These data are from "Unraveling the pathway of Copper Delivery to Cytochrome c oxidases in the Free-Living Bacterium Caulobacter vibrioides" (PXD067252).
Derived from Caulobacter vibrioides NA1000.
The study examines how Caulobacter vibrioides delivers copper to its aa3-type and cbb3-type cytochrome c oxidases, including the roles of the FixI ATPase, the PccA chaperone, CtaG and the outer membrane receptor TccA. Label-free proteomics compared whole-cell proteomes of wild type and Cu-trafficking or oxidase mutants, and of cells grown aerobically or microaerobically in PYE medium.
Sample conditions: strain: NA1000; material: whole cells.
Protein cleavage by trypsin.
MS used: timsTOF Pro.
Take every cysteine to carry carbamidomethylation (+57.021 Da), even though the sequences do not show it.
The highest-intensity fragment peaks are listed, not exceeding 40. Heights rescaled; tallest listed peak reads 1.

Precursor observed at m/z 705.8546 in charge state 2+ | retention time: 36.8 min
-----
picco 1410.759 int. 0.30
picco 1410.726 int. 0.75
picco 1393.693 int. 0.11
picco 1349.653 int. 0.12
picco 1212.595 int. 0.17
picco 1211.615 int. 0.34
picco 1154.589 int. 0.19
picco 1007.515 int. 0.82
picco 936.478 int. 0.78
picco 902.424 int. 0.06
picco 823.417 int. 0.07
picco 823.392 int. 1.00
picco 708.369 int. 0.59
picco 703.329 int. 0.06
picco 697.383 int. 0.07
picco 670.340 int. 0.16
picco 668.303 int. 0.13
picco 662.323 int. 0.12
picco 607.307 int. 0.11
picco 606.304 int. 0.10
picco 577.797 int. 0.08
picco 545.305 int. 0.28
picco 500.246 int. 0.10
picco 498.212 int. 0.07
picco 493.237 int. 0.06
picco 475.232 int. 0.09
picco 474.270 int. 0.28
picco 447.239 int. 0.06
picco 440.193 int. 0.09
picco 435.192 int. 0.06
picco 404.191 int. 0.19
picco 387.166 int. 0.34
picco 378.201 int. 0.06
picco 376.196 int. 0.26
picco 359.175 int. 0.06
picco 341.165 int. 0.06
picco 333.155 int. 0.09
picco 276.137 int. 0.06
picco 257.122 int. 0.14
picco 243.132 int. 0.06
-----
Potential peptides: {"AQGFALDYAEAVR": "confident, 99%"}
Mods: none | Matched intensity: 69% | Cleavages seen: 9 of 12 | Protein: beta-glucosidase (CCNA_03149, A0A0H3CBJ4) | Location: 502-514 | Order not fixed by the main ion series: E10-R13
Interpreted peaks:
-----
picco 1410.759 int. 0.30 = unknown
picco 1410.726 int. 0.75 = unknown
picco 1393.693 int. 0.11 = unknown
picco 1349.653 int. 0.12 = unknown
picco 1212.595 int. 0.17 = unknown
picco 1211.615 int. 0.34 = y11
picco 1154.589 int. 0.19 = y10
picco 1007.515 int. 0.82 = y9
picco 936.478 int. 0.78 = y8
picco 902.424 int. 0.06 = unknown
picco 823.417 int. 0.07 = unknown
picco 823.392 int. 1.00 = y7
picco 708.369 int. 0.59 = y6
picco 703.329 int. 0.06 = b7
picco 697.383 int. 0.07 = unknown
picco 670.340 int. 0.16 = y12²⁺
picco 668.303 int. 0.13 = unknown
picco 662.323 int. 0.12 = unknown
picco 607.307 int. 0.11 = unknown
picco 606.304 int. 0.10 = y11²⁺
picco 577.797 int. 0.08 = y10²⁺
picco 545.305 int. 0.28 = y5
picco 500.246 int. 0.10 = unknown
picco 498.212 int. 0.07 = unknown
picco 493.237 int. 0.06 = unknown
picco 475.232 int. 0.09 = b5
picco 474.270 int. 0.28 = y4
picco 447.239 int. 0.06 = a5
picco 440.193 int. 0.09 = unknown
picco 435.192 int. 0.06 = unknown
picco 404.191 int. 0.19 = b4
picco 387.166 int. 0.34 = b4-NH3
picco 378.201 int. 0.06 = unknown
picco 376.196 int. 0.26 = a4
picco 359.175 int. 0.06 = unknown
picco 341.165 int. 0.06 = unknown
picco 333.155 int. 0.09 = internal QGF
picco 276.137 int. 0.06 = internal GFA
picco 257.122 int. 0.14 = b3
picco 243.132 int. 0.06 = unknown
-----